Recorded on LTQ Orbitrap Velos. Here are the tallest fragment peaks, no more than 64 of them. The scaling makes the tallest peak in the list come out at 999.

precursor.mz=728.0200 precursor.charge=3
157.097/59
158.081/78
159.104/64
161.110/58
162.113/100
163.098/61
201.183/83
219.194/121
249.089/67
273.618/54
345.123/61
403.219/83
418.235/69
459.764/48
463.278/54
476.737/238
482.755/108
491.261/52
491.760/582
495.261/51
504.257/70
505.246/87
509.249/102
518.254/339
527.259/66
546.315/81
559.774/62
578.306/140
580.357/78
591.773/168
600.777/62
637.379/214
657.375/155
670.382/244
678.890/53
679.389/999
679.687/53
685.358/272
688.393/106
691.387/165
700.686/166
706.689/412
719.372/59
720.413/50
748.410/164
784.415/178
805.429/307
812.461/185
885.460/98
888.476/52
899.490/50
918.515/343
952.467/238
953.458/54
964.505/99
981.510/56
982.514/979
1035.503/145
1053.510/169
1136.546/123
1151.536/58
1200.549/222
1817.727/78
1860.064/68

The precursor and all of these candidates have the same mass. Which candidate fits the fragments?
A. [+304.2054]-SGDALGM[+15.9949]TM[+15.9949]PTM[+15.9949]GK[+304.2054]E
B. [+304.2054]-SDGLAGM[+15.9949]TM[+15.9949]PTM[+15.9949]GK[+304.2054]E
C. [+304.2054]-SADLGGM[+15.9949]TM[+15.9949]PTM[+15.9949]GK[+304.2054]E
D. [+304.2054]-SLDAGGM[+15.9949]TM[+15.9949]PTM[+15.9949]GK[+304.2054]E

Which one? C, [+304.2054]-SADLGGM[+15.9949]TM[+15.9949]PTM[+15.9949]GK[+304.2054]E. The matched b and y ions number 11 for A, 11 for B, 14 for C and 12 for D.

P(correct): 99%
What each peak is:
* 459.764 = y6-CH4SO++
* 463.278 = b2
* 482.755 = y6-H2O++
* 491.760 = y6++
* 578.306 = b3
* 580.357 = y2
* 637.379 = y3
* 691.387 = b4
* 706.689 = p-CH4SO+++
* 720.413 = a5
* 748.410 = b5
* 784.415 = y4
* 805.429 = b6
* 885.460 = y5
* 888.476 = b7-CH4SO
* 918.515 = y6-CH4SO
* 952.467 = b7
* 953.458 = b7 iso1
* 964.505 = y6-H2O
* 982.514 = y6
* 1035.503 = b8-H2O
* 1053.510 = b8
* 1136.546 = b9-CH4SO
* 1200.549 = b9